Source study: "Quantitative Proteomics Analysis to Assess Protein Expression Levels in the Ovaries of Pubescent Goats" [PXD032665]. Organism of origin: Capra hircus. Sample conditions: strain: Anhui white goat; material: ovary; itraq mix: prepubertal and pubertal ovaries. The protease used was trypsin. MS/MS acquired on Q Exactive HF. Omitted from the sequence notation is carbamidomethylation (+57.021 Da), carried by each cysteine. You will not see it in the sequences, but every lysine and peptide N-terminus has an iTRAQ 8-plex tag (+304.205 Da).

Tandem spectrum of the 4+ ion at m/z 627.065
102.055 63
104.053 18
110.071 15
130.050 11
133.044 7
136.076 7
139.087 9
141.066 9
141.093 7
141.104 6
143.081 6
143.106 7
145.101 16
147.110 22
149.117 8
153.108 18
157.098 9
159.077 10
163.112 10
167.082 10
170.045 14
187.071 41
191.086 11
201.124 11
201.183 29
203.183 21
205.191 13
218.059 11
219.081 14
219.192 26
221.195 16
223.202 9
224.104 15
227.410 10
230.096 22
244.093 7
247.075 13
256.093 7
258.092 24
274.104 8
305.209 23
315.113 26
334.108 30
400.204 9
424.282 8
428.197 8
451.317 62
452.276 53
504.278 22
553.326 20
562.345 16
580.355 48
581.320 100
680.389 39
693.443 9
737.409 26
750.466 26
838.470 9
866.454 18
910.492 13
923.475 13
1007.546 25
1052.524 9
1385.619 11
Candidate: FEVGEGESMDLPCGLEK
Confidence in the match: near certain, 99%
Molecular formula: C94[13C]14H173N25[15N]2O36S2
Calculated mass: 2504.2388 Da
Matched intensity: 72%
Bond coverage: 14 of 16
Neutral mass: 2504.231 Da
Fragment ions: y1 at 451.317 | y2 at 580.355 | y3 at 693.443 | y4 at 750.466 | y5 at 910.492 | y6 at 1007.546 | y6++ at 504.278 | b1 at 452.276 | b2 at 581.320 | b3 at 680.389 | b4 at 737.409 | b5 at 866.454 | b6 at 923.475 | b7 at 1052.524 | b10 at 1385.619 | y2-H2O at 562.345 | a1 at 424.282 | a2 at 553.326 | int. VG at 157.098 | int. GE-CO at 159.077 | int. GE at 187.071 | int. SM-CO at 191.086 | int. CG at 218.059 | int. SM at 219.081 | int. PC-CO at 230.096 | int. GEG at 244.093 | int. MD at 247.075 | int. GES-H2O at 256.093 | int. PC at 258.092 | int. GES at 274.104 | int. PCG at 315.113 | int. SMD at 334.108 | int. LPCG at 428.197 | imm(E) at 102.055 | imm(M) at 104.053 | imm(C(cam)) at 133.044 | whole tag at 305.209